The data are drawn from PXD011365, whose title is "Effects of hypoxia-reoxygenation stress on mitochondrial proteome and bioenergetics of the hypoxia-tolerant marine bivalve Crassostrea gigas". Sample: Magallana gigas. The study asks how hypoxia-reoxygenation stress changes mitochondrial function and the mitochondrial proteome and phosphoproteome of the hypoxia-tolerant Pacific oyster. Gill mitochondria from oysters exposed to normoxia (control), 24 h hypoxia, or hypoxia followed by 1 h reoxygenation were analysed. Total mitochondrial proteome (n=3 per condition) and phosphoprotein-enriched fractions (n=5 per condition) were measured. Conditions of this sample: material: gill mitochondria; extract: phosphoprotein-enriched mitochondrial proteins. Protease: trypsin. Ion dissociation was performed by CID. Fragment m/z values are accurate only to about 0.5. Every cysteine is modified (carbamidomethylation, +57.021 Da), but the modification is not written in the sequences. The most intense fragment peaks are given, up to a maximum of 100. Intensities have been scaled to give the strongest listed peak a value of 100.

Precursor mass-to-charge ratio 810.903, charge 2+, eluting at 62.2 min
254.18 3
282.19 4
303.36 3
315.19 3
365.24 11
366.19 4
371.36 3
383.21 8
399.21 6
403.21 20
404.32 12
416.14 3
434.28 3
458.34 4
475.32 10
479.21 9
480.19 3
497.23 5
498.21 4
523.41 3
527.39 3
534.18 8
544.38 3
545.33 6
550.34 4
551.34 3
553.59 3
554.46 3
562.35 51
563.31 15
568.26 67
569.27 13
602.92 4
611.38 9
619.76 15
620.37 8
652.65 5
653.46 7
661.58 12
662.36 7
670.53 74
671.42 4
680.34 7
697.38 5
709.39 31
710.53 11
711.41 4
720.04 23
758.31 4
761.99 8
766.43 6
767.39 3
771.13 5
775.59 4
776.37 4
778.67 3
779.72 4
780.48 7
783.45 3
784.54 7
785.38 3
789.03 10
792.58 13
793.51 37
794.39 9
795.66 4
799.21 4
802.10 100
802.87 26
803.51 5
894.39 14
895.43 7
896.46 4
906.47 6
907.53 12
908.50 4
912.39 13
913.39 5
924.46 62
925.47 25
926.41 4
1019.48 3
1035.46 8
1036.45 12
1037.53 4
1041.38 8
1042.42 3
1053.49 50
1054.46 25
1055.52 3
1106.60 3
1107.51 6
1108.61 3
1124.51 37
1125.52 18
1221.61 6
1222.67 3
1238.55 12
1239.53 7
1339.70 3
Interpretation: [-17.0265]-QAVTNAENTFSATKR, probability 99%
Monoisotopic mass: 1619.7903 Da
Neutral mass: 1619.791 Da
Assignments:
254.18  a3
282.19  b3
365.24  b4-H2O
383.21  b4
458.34  y4-NH3
475.32  y4
479.21  b5-H2O
497.23  b5
544.38  y5-H2O
545.33  y5-NH3
550.34  b6-H2O
562.35  y5
563.31  y5 isotope
568.26  b6
569.27  b6 isotope
619.76  y11++
670.53  y12++
680.34  b7-NH3
697.38  b7
709.39  y6
710.53  y6 isotope
720.04  y13++
802.10  precursor-H2O++
894.39  b9-H2O
906.47  y8-H2O
907.53  y8-NH3
908.50  y8-NH3 isotope
912.39  b9
913.39  b9 isotope
924.46  y8
925.47  y8 isotope
1035.46  y9-H2O
1036.45  y9-NH3
1037.53  y9-NH3 isotope
1041.38  b10-H2O
1053.49  y9
1054.46  y9 isotope
1106.60  y10-H2O
1107.51  y10-NH3
1108.61  y10-NH3 isotope
1124.51  y10
1125.52  y10 isotope
1221.61  y11-NH3
1222.67  y11-NH3 isotope
1238.55  y11
1239.53  y11 isotope
1339.70  y12